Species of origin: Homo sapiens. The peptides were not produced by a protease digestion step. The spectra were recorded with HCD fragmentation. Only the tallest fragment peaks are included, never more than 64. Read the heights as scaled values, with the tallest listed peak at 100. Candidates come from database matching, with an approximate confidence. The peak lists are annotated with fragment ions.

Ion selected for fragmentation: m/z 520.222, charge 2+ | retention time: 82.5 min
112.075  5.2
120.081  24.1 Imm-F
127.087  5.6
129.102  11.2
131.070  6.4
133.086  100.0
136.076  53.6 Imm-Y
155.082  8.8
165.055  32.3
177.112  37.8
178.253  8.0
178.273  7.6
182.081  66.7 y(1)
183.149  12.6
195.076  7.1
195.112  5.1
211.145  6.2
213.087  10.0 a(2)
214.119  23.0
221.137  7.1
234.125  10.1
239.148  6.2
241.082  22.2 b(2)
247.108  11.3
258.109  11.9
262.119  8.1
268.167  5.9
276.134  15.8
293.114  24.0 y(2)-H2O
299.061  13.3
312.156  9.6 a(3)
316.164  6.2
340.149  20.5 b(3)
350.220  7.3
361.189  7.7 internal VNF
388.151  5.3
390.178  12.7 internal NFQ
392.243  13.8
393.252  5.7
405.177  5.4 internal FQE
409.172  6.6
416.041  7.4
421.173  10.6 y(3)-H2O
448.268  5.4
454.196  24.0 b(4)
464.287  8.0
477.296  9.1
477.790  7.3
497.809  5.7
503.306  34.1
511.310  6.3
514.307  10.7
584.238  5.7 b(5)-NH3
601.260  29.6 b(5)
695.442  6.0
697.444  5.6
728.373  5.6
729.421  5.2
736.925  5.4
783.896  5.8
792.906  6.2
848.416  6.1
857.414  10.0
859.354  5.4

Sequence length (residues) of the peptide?
It has 8 residues.

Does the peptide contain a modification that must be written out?
Yes, it carries cyclisation to pyroglutamate on the N-terminus.

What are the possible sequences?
{"[Gln->pyro-Glu]-QEVNFQEY": "99%"}

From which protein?
Protein S100-A6 (S100A6, P06703), residues 66 to 73.

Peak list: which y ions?
y1.

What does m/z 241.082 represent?
m/z 241.082 is labelled b(2), which refers to the first 2 residues (QE), charge 1+.

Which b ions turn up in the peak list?
b2, b3, b4 and b5.